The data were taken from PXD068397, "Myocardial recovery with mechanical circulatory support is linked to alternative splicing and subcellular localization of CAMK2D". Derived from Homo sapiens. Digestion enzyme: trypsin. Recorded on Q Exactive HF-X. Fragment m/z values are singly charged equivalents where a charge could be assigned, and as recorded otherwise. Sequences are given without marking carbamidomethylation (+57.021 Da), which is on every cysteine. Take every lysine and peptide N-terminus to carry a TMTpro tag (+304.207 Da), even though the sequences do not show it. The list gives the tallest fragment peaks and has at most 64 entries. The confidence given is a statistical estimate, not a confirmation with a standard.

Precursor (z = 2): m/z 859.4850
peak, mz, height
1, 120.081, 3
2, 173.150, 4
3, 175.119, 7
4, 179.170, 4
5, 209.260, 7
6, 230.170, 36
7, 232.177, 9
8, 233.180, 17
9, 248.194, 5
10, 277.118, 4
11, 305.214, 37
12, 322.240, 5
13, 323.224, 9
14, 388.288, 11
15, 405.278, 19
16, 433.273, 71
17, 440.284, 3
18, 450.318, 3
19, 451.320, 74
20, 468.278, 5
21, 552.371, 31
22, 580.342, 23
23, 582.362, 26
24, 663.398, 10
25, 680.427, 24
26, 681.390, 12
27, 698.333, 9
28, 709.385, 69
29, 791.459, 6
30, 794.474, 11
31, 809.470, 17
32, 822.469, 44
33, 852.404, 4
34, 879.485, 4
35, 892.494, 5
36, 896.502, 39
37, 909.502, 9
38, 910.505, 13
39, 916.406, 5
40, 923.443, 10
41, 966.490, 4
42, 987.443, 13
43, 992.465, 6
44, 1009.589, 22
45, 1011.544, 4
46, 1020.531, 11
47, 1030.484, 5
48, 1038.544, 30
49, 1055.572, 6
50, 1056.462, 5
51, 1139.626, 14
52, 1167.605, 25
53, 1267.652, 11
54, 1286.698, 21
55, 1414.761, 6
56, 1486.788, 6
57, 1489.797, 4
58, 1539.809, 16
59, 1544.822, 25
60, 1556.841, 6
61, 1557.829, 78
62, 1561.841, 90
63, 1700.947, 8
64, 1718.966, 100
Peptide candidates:
1. QFELSEQTK 0.99
Chemical formula: C64[13C]14H126N14[15N]4O24 | Calculated monoisotopic mass: 1716.9543 Da | Mass error: +0.6 ppm | Explained intensity: 47% | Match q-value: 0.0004 | From protein: Deoxyribonuclease TATDN1 (TATDN1, Q6P1N9) | Organism: Homo sapiens | Neutral mass: 1716.955 Da
Assigned peaks: 120.08 imm F, 277.12 internal-FE, 305.21 whole tag, 405.28 a1, 433.27 b1, 451.32 y1, 552.37 y2, 580.34 b2, 663.40 y3-17, 680.43 y3, 681.39 a3, 709.39 b3, 791.46 y4-18, 794.47 a4, 809.47 y4, 822.47 b4, 896.50 y5, 909.50 b5, 1009.59 y6, 1020.53 b6-18, 1038.54 b6, 1267.65 b8